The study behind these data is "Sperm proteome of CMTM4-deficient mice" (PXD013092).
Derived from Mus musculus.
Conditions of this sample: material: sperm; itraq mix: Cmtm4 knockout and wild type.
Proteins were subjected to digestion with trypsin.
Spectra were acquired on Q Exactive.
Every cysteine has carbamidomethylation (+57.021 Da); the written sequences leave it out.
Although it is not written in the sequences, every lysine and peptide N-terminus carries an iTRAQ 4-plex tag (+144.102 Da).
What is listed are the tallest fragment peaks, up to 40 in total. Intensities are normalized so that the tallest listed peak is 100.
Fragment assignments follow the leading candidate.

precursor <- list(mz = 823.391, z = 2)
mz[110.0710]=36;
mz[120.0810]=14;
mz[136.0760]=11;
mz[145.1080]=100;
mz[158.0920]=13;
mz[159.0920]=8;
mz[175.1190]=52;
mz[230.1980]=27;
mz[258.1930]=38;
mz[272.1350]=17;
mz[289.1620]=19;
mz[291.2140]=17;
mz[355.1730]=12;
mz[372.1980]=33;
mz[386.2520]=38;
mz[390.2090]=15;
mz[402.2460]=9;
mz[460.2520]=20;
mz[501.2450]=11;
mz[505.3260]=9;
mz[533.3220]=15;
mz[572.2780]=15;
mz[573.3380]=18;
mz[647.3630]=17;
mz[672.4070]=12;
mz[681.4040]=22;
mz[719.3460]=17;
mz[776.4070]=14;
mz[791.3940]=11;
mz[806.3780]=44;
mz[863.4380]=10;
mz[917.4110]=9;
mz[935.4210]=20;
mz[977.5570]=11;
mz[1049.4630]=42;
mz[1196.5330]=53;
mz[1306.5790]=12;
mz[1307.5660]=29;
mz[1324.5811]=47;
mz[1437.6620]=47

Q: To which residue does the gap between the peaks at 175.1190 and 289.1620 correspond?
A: Subtraction gives 114.0430, which matches the residue mass of asparagine (N) (114.0429).

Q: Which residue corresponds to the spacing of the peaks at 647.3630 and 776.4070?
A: The residue mass of glutamate (E) is 129.0426, which matches the gap of 129.0440.

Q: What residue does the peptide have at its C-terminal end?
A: The residue is arginine (R).

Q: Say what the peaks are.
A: immonium F = 120.0810, intact tag = 145.1080, y1-NH3 = 158.0920, y1 = 175.1190, a1 = 230.1980, b1 = 258.1930, y2-NH3 = 272.1350, y2 = 289.1620, y3-CH4SO = 372.1980, b2 = 386.2520, y4-CH4SO = 501.2450, a3 = 505.3260, b3 = 533.3220, y5-CH4SO = 572.2780, b4 = 647.3630, y6-CH4SO = 719.3460, b5 = 776.4070, p-CH4SO++ = 791.3940, y7-CH4SO = 806.3780, b6 = 863.4380, y8-CH4SO = 935.4210, y9-CH4SO = 1049.4630, y10-CH4SO = 1196.5330

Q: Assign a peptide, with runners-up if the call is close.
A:
1. IQFNESFAEM(+15.99)NR - 0.99

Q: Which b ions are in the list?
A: b1, b2, b3, b4, b5 and b6.

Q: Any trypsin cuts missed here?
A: No site was missed.

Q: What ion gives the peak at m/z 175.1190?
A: Peak m/z 175.1190 -> y1: the last residue (R), charge 1+.

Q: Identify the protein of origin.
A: Cytochrome c oxidase subunit 4 isoform 1, mitochondrial (Cox4i1, P19783), residues 84 to 95.